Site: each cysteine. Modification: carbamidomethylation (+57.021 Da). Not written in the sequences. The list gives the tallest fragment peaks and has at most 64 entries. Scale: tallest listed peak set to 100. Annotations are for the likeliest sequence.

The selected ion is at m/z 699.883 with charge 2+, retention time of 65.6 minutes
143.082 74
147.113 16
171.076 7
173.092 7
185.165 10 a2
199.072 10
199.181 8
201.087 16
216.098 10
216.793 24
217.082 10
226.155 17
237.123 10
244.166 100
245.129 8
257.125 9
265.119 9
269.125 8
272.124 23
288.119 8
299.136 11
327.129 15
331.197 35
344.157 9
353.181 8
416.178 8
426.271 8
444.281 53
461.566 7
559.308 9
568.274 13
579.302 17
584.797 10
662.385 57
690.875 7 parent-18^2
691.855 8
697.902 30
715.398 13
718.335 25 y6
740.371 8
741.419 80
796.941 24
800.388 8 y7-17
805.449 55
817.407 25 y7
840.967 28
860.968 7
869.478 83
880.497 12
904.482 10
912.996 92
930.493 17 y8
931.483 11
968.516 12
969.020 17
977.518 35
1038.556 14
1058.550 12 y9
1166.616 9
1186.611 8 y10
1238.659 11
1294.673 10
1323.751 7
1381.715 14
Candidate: VLQQLVEEDRLG (prob. 0.90)
Modified residues: none | Theoretical neutral mass: 1397.7514 Da | Explained intensity: 8% | Backbone bonds with an ion: 5 of 11 | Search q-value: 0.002 | From protein: PAXIP1 associated glutamate rich protein 1 (PRRT2, A0AAA9TQS6) | Measured neutral mass: 1397.751 Da | Termini: one end was not made by the enzyme | Order taken from the database: V1-L2, E7-G12

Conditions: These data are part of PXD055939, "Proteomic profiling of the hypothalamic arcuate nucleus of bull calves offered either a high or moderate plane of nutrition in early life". This sample is of Bos taurus origin. Recorded for this sample: material: hypothalamic arcuate nucleus. The proteins had been digested by trypsin. Precursors were fragmented using HCD; instrument: Q Exactive HF.